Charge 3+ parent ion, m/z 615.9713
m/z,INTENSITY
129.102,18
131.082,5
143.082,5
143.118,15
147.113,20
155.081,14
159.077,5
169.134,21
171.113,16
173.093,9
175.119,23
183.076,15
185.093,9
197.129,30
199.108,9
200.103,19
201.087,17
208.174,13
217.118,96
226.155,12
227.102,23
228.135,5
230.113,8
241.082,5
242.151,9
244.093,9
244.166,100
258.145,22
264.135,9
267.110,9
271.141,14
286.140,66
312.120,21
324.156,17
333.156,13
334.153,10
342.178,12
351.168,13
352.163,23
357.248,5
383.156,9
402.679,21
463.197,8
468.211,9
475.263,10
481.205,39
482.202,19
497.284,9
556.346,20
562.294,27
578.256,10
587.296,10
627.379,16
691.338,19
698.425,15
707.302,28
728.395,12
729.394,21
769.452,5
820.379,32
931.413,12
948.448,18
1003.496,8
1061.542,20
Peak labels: y1+ = 175.12 | y4+ = 475.26 | y5+ = 562.29 | y6+ = 691.34 | y7+ = 820.38 | y8+ = 948.45 | b2+ = 201.09 | y8-NH3+ = 931.41 | b2-H2O+ = 183.08 | b3-H2O+ = 312.12 | b4-H2O+ = 383.16 | a2+ = 173.09 | int(STP) = 286.14
Proposed peptide: EAEASTPVLQEESSVNR (prob. 99%)
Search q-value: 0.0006; Taxon: Felis catus; Neutral mass: 1844.892 Da

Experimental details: Sample organism: Felis catus. The sample: material: brain tissue; health: healthy. The proteins were cleaved with trypsin. The fragmentation method was HCD, and the measurements were made on Q Exactive HF.